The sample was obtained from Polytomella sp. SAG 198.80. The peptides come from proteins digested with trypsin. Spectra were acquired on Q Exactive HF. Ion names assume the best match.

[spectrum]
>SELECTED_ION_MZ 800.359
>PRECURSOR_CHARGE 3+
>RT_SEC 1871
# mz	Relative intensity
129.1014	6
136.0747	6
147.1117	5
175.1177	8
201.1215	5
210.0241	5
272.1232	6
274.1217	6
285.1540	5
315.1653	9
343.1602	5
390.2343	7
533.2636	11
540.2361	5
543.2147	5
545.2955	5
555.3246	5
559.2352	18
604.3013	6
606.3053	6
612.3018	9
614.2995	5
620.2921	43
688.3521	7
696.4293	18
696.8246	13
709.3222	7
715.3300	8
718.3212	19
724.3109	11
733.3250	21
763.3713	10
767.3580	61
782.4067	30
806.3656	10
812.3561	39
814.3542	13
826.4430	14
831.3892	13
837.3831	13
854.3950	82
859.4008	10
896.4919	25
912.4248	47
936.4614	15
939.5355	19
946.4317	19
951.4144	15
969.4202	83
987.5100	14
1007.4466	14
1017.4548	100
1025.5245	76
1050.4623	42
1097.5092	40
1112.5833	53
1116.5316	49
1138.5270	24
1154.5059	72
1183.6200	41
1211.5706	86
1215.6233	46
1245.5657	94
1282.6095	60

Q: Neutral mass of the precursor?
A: With 1.00728 as the proton mass, (m/z − 1.00728) × 3 = 2398.055 Da.

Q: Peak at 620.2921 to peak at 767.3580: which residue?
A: It works out to 147.0659, which fits phenylalanine (F) (residue mass 147.0684).

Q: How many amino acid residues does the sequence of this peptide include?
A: Peptide length = 21 residues.

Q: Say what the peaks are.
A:
- y1 +R, 175.1177
- y4 +TQE, 533.2636
- y5 +S, 620.2921
- y6 +F, 767.3580
- y7 +S, 854.3950
- y8 +D, 969.4202
- y10 +GQ, 1154.5059
- y18^2, 1050.4623
- b9, 1017.4548
- b10 +V, 1116.5316
- b11 +E, 1245.5657
- y8-18, 951.4144
- y9-18^2, 540.2361
- int LS, 201.1215

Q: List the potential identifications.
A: ADLSMLRDDVEGQDSFSTQER [firm, 99%]

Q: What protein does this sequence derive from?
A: Uncharacterized protein (PPAR00522_LOCUS12411, A0A7S0V3V6, Polytomella parva), residues 95 to 115.

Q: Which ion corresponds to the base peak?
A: mz=1017.4548; ion=b9; description=the first 9 residues (ADLSMLRDD), charge 1+

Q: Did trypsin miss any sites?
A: The number of missed sites is 1: after R7.

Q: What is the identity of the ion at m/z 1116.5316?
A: The identity of the m/z 1116.5316 peak is b10: the first 10 residues (ADLSMLRDDV), charge 1+.